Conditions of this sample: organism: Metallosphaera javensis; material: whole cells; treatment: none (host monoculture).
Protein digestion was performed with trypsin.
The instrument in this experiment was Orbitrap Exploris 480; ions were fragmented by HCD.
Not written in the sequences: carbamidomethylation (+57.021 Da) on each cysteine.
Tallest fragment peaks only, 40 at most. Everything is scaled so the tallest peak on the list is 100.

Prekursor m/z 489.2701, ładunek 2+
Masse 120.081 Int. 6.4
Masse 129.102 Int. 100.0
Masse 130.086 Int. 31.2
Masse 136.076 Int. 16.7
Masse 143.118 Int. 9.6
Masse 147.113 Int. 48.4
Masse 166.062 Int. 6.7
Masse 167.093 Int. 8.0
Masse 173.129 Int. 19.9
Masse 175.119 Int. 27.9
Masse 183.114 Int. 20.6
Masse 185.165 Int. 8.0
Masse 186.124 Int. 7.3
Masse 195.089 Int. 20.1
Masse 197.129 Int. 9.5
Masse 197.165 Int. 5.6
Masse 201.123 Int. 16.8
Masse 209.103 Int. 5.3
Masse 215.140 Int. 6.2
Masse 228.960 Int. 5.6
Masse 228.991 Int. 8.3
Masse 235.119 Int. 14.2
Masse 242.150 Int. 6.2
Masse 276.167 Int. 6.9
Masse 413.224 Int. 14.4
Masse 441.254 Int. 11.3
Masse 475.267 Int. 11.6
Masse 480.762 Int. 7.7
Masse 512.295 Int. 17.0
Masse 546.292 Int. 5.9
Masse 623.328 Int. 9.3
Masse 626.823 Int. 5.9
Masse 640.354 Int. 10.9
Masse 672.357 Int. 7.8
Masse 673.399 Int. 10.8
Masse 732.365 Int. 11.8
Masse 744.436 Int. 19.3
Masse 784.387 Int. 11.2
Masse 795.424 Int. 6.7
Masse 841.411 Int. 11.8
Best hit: KIM(+15.99)EDVVK, good
Modified residues: oxidation on M3
Chemical formula: C42H76N10O14S
Calculated monoisotopic mass: 976.5263 Da
Precursor error: -0.7 ppm
Bond coverage: 2 of 7
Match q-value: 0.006
Measured neutral mass: 976.526 Da
Stretches of unproven order: K1-V6
Peaks accounted for:
Masse 120.081 Int. 6.4 unknown
Masse 129.102 Int. 100.0 y(1)-H2O
Masse 130.086 Int. 31.2 y(1)-NH3
Masse 136.076 Int. 16.7 unknown
Masse 143.118 Int. 9.6 unknown
Masse 147.113 Int. 48.4 y(1)
Masse 166.062 Int. 6.7 unknown
Masse 167.093 Int. 8.0 unknown
Masse 173.129 Int. 19.9 unknown
Masse 175.119 Int. 27.9 unknown
Masse 183.114 Int. 20.6 unknown
Masse 185.165 Int. 8.0 unknown
Masse 186.124 Int. 7.3 unknown
Masse 195.089 Int. 20.1 unknown
Masse 197.129 Int. 9.5 unknown
Masse 197.165 Int. 5.6 unknown
Masse 201.123 Int. 16.8 unknown
Masse 209.103 Int. 5.3 unknown
Masse 215.140 Int. 6.2 unknown
Masse 228.960 Int. 5.6 unknown
Masse 228.991 Int. 8.3 unknown
Masse 235.119 Int. 14.2 unknown
Masse 242.150 Int. 6.2 unknown
Masse 276.167 Int. 6.9 unknown
Masse 413.224 Int. 14.4 unknown
Masse 441.254 Int. 11.3 unknown
Masse 475.267 Int. 11.6 unknown
Masse 480.762 Int. 7.7 precursor-NH3++
Masse 512.295 Int. 17.0 unknown
Masse 546.292 Int. 5.9 unknown
Masse 623.328 Int. 9.3 unknown
Masse 626.823 Int. 5.9 unknown
Masse 640.354 Int. 10.9 unknown
Masse 672.357 Int. 7.8 y(6)-CH4SO
Masse 673.399 Int. 10.8 unknown
Masse 732.365 Int. 11.8 b(6)
Masse 744.436 Int. 19.3 unknown
Masse 784.387 Int. 11.2 unknown
Masse 795.424 Int. 6.7 unknown
Masse 841.411 Int. 11.8 unknown